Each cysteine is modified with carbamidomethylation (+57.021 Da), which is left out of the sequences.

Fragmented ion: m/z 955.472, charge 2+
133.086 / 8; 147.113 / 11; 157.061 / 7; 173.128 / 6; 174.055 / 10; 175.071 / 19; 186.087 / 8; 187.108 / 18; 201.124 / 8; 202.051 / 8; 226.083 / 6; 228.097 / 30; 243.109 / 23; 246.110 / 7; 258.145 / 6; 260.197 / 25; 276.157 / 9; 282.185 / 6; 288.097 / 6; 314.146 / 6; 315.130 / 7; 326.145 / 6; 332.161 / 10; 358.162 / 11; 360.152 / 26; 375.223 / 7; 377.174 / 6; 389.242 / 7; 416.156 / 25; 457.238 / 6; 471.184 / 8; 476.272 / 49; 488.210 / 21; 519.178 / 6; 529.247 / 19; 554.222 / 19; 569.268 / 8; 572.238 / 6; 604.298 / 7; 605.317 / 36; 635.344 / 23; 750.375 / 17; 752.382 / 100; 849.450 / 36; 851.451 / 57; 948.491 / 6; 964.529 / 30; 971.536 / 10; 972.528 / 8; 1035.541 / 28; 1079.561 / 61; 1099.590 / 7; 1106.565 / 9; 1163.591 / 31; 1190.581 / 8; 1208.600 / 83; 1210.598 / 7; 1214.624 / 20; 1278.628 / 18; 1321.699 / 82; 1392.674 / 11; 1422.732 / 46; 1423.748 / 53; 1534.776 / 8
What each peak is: 147.113 [y1]; 260.197 [y2]; 389.242 [y3]; 476.272 [y4]; 605.317 [y5]; 752.382 [y6]; 851.451 [y7]; 964.529 [y8]; 1079.561 [y9]; 1208.600 [y10]; 1321.699 [y11]; 1422.732 [y12]; 175.071 [b2]; 246.110 [b3]; 360.152 [b4]; 488.210 [b5]; 157.061 [b2-H2O]; 228.097 [b3-H2O]; 471.184 [b5-NH3]; 572.238 [b6-NH3]; 186.087 [internal AN]; 243.109 [internal NQ]; 314.146 [internal ANQ]; 358.162 [internal IED]; 457.238 [internal NQTI]
Top candidate: SSANQTIEDIVFESELK, probability 0.99
PTMs: none | Chemical formula: C82H132N20O32 | Calculated mass: 1908.9317 Da | Bonds covered: 15 of 16 | Taxon: Trichoplusia ni | Neutral mass: 1908.929 Da | Order taken from the database: none

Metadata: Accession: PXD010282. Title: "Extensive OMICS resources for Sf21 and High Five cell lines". The study covers Spodoptera frugiperda and Trichoplusia ni. Digestion of the proteins employed trypsin. Fragment peaks have been charge-reduced to 1+ wherever their charge could be determined.